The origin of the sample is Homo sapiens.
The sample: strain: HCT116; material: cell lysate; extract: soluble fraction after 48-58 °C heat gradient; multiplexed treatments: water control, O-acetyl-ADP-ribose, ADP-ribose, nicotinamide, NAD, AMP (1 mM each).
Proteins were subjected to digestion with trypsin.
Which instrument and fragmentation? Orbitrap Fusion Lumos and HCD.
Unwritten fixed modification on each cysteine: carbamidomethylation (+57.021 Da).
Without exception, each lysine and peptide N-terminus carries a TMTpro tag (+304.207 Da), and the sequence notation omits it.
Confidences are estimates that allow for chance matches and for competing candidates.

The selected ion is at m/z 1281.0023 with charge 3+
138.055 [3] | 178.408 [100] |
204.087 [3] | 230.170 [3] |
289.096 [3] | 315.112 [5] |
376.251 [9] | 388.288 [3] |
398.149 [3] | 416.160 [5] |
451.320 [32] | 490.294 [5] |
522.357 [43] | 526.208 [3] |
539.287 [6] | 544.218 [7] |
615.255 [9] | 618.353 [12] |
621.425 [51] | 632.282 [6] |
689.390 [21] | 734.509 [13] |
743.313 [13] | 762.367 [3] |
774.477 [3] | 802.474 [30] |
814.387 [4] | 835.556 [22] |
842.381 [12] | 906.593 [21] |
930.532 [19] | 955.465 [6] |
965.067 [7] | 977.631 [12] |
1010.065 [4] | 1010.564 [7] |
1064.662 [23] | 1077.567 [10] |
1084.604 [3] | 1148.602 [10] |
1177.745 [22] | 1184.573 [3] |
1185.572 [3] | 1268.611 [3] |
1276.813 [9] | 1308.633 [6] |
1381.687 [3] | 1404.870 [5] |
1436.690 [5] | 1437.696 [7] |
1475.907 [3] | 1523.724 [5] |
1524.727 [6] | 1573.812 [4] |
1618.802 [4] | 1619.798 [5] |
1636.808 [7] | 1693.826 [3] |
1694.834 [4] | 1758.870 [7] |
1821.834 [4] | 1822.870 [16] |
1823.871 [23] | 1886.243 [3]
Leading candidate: ANQAIQM(ox)ACQSLGEPGCTQAQVLSAATIVAK
Assignment confidence: 99%
Also possible: none close
Modifications: oxidation on M7
Precursor mass error: +0.6 ppm
Intensity explained: 72%
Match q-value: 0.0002
Taxon: Homo sapiens
Explained peaks: 621.425 y(3), 522.357 y(2), 451.320 y(1), 802.474 b(5), 1064.662 y(8), 1823.871 b(14) M+1, 835.556 y(5), 1177.745 y(9), 689.390 b(4), 906.593 y(6), 930.532 b(6), 1822.870 b(14), 734.509 y(4), 618.353 b(3), 977.631 y(7), 1148.602 b(8), 1077.567 b(7), 615.255 PGCTQA internal, 1276.813 y(10), 376.251 b(1), 544.218 PGCTQ internal, 1437.696 b(10) M+1, 1010.564 y(17)++ M+1, 1636.808 b(12), 1758.870 b(14)-CH4SO, 1524.727 b(11) M+1, 1308.633 b(9), 1619.798 b(12)-H2O M+1, 315.112 PGC internal, 490.294 b(2), 1404.870 y(11), 1523.724 b(11), 1436.690 b(10), 416.160 PGCT internal, 1618.802 b(12)-H2O, 1694.834 b(13) M+1, 1010.065 y(17)++, 774.477 a(5), 1475.907 y(12), 1084.604 b(8)-CH4SO, 1693.826 b(13), 289.096 CQ internal